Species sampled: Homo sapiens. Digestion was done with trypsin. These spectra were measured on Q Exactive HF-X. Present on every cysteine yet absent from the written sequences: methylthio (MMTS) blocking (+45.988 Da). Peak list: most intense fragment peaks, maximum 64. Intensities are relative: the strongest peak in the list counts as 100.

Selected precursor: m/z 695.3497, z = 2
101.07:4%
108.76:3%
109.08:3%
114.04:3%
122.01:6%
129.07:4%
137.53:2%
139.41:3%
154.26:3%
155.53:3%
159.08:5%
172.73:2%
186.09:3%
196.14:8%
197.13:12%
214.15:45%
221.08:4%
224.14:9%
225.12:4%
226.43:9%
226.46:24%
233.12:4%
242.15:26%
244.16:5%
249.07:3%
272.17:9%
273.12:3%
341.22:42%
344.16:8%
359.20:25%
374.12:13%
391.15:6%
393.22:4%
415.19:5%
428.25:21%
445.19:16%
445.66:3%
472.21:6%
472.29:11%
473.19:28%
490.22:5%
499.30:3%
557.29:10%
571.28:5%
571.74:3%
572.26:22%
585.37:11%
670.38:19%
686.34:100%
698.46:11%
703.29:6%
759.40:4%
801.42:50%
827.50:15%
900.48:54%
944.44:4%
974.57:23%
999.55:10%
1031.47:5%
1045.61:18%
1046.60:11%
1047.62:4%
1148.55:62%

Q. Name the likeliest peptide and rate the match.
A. QICVVMLESPPK, probability 99%

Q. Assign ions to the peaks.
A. a1 (101.07) | a2 (214.15) | internal CV-CO (221.08) | b2-H2O (224.14) | b2-NH3 (225.12) | b2 (242.15) | y2 (244.16) | internal CV (249.07) | y3 (341.22) | b3-NH3 (374.12) | b3 (391.15) | y4 (428.25) | b4-H2O (472.21) | b4-NH3 (473.19) | b4 (490.22) | y5 (557.29) | b5-H2O (571.28) | b5-NH3 (572.26) | y6 (670.38) | precursor-H2O 2+ (686.34) | b6-NH3 (703.29) | y7 (801.42) | y8 (900.48) | b8-H2O (944.44) | y9 (999.55) | b9-H2O (1031.47) | y10 (1148.55)

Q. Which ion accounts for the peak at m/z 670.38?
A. At m/z 670.38 the ion is y6, which denotes the last 6 residues (LESPPK), charge 1+.

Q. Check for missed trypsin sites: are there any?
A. None.